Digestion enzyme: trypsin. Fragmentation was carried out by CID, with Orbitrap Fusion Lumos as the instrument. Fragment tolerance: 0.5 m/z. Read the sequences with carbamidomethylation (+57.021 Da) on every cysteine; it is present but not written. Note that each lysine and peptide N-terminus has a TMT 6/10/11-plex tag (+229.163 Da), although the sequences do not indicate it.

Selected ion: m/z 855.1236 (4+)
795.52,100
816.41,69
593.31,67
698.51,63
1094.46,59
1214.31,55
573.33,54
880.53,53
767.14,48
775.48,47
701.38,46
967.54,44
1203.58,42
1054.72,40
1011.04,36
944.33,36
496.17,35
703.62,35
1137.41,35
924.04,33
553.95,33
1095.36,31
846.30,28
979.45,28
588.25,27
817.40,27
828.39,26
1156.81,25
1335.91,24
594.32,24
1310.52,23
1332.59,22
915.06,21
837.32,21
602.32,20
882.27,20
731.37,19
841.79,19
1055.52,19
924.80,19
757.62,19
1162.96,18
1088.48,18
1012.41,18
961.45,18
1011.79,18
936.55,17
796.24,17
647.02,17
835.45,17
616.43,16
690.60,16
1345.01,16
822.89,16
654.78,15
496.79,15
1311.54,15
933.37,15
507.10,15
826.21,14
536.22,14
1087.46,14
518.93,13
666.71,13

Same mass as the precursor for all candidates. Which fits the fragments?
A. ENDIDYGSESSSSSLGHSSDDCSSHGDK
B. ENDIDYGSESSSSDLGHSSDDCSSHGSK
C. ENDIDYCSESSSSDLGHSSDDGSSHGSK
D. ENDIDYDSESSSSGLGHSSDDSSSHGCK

ENDIDYDSESSSSGLGHSSDDSSSHGCK, listed as D.

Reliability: secure
Fragment ions: [(536.22, "y2"), (553.95, "y8++"), (588.25, "b3"), (593.31, "y3"), (594.32, "y3 13C"), (654.78, "y10++"), (698.51, "y11++"), (701.38, "b4"), (703.62, "y19+++"), (775.48, "y21+++"), (795.52, "y13++"), (816.41, "b5"), (817.40, "y5"), (880.53, "y15++"), (915.06, "b15++ or y16-H2O++"), (924.04, "y16++"), (944.33, "y25+++"), (961.45, "b6-H2O or b26+++"), (967.54, "y17++"), (979.45, "b6"), (1011.04, "y18++"), (1012.41, "b17++"), (1054.72, "y19++"), (1088.48, "y8-H2O"), (1094.46, "b7"), (1095.36, "b7 13C"), (1156.81, "b20++"), (1162.96, "y21++"), (1214.31, "b21++"), (1310.52, "b9"), (1311.54, "b9 13C"), (1345.01, "b24++")]